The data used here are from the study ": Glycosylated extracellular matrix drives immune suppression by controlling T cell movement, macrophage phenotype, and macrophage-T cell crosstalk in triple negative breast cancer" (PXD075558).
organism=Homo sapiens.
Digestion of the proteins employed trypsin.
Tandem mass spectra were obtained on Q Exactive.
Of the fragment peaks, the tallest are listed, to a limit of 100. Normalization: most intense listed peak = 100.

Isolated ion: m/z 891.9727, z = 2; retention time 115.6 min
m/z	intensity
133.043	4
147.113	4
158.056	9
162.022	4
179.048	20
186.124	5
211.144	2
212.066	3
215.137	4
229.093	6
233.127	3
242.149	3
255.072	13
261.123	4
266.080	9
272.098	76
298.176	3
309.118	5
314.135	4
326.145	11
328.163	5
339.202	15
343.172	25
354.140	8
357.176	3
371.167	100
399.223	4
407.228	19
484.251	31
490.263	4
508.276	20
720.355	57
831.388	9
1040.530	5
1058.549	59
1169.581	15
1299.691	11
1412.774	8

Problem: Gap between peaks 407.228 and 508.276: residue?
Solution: The match is threonine (T): gap 101.048, residue mass 101.048.

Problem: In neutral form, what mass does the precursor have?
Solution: Applying (m/z − 1.00728) × 2 yields 1781.931 Da.

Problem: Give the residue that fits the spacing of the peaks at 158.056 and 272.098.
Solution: For a gap of 114.042, the match is asparagine (N), with residue mass 114.043.

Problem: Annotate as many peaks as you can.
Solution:
147.113  y1 +K
407.228  y3 +PY
508.276  y4 +T
720.355  y6 +PD
1058.549  y9 +PLQ
1299.691  y11 +LQ
1412.774  y12 +I
158.056  b1 +[Carbamyl]-N
272.098  b2 +N
371.167  b3 +V
484.251  b4 +I
490.263  y4-H2O
831.388  y7-NH3
1040.530  y9-H2O
1169.581  y10-NH3
255.072  b2-NH3
354.140  b3-NH3
343.172  a3
211.144  internal PL
233.127  internal PY-CO
242.149  internal LQ
261.123  internal PY
314.135  internal PDT
339.202  internal LQP

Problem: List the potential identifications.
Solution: [Carbamyl]-NNVILQPLQPDTPYK
Estimated probability: 0.90

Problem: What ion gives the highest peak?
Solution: m/z 371.167 is due to b3, that is, the first 3 residues (NNV), charge 1+.

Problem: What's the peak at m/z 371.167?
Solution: The identity of the m/z 371.167 peak is b3: the first 3 residues (NNV), charge 1+.

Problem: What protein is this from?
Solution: Collagen alpha-1(XII) chain (COL12A1, Q99715), residues 2078 to 2092.